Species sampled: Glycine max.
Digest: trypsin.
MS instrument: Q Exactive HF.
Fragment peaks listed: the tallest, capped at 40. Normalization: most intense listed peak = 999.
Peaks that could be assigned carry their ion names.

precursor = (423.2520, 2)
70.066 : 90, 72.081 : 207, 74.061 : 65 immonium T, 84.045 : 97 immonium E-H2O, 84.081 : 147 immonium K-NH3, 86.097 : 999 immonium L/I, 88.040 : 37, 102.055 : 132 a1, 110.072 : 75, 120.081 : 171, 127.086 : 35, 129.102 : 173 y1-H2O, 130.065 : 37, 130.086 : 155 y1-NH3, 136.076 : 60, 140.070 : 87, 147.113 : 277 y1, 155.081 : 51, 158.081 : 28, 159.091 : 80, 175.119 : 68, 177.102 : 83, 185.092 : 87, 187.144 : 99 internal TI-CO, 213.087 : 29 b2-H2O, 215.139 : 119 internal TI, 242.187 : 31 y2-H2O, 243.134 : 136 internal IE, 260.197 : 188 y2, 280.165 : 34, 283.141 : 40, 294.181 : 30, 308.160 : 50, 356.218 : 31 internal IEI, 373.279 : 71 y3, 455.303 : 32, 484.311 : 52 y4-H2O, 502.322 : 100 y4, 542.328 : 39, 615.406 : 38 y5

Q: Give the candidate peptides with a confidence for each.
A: ETIEILK
Posterior probability: 85%
Close rivals: anything else, probability 15%

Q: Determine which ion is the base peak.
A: m/z 86.097: immonium L/I, the immonium ion of leucine or isoleucine.

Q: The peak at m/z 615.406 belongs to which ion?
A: The signal at m/z 615.406 corresponds to y5, namely the last 5 residues (IEILK), charge 1+.

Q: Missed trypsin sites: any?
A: No, none.

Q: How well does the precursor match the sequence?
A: The error is -1.3 ppm relative to the theoretical m/z of 423.2526.